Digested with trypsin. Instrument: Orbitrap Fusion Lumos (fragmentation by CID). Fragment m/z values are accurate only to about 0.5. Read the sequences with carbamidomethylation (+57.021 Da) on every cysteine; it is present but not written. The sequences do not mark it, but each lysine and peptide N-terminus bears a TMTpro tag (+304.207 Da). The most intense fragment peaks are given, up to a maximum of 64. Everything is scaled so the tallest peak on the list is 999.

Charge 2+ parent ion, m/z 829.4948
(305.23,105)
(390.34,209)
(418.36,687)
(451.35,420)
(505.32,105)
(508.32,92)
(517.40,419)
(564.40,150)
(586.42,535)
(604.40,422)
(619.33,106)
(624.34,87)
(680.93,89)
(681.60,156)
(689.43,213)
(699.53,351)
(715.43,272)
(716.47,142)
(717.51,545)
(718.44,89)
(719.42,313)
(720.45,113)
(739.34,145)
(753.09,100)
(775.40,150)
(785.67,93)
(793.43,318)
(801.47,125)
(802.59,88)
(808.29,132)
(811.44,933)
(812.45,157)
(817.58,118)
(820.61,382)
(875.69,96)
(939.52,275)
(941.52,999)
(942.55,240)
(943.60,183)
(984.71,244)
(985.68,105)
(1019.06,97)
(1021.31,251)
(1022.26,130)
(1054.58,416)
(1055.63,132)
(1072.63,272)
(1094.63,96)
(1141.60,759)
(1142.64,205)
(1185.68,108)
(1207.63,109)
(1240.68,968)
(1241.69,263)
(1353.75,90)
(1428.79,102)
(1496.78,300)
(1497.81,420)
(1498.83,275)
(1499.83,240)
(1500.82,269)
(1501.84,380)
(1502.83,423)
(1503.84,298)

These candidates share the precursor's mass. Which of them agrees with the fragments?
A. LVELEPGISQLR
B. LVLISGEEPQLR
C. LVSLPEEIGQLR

C = LVSLPEEIGQLR.

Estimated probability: 0.99
Peak annotations: 941.52 is y8, 1240.68 is y11, 1141.60 is y10, 418.36 is b1, 717.51 is b4, 586.42 is y5, 604.40 is b3, 517.40 is b2, 1054.58 is y9, 820.61 is precursor-H2O^2, 699.53 is b4-H2O, 715.43 is y6, 1072.63 is b7, 1241.69 is y11+i, 942.55 is y8+i, 689.43 is a4, 390.34 is a1, 1142.64 is y10+i, 943.60 is b6, 716.47 is y6+i, 1055.63 is y9+i, 1185.68 is b8, 1353.75 is b10-NH3, 718.44 is b4+i